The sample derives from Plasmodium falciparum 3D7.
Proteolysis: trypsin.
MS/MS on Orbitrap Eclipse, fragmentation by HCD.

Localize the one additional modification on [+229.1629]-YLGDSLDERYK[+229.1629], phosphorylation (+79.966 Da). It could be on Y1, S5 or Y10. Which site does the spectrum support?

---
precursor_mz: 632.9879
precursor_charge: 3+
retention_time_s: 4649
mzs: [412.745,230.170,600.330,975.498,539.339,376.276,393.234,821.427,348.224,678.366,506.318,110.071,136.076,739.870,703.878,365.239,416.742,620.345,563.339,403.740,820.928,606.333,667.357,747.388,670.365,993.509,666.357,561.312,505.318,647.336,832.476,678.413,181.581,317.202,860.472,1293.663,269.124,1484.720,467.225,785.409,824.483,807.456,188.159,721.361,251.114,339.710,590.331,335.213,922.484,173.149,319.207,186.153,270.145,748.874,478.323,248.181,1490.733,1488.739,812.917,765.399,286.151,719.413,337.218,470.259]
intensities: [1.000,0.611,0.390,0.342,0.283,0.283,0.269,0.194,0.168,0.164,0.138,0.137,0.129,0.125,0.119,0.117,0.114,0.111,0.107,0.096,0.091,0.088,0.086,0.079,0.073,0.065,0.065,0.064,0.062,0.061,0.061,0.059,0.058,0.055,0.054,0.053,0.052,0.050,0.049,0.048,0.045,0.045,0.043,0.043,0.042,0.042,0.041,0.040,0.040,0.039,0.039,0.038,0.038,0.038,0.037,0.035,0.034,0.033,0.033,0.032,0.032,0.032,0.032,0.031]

It is on S5, making the peptide [+229.1629]-YLGDS[+79.9663]LDERYK[+229.1629]. The signal assigned to b1 at 393.234, b2 at 506.318 and b4 at 678.366 is compatible with S5 and not with Y1. S5 fits y3(2+) at 348.224, y4(2+) at 412.745 and y2 at 539.339; the alternative, Y10, fails to.

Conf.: high
Fragment annotation: 136.08 Imm-Y | 230.17 intact tag | 286.15 internal-ER | 339.71 y3-17(2+) | 348.22 y3(2+) | 365.24 a1 | 376.28 y1 | 393.23 b1 | 403.74 y4-18(2+) | 412.75 y4(2+) | 470.26 y5(2+) | 478.32 a2 | 506.32 b2 | 539.34 y2 | 561.31 y7-98(2+) | 563.34 b3 | 600.33 prec-98(3+) | 647.34 y9-98(2+) | 678.37 b4 | 678.41 y3-17 | 703.88 y10-98(2+) | 747.39 b5-98 | 807.46 y4-17 | 824.48 y4 | 860.47 b6-98 | 922.48 y5-17 | 975.50 b7-98 | 1293.66 y9-98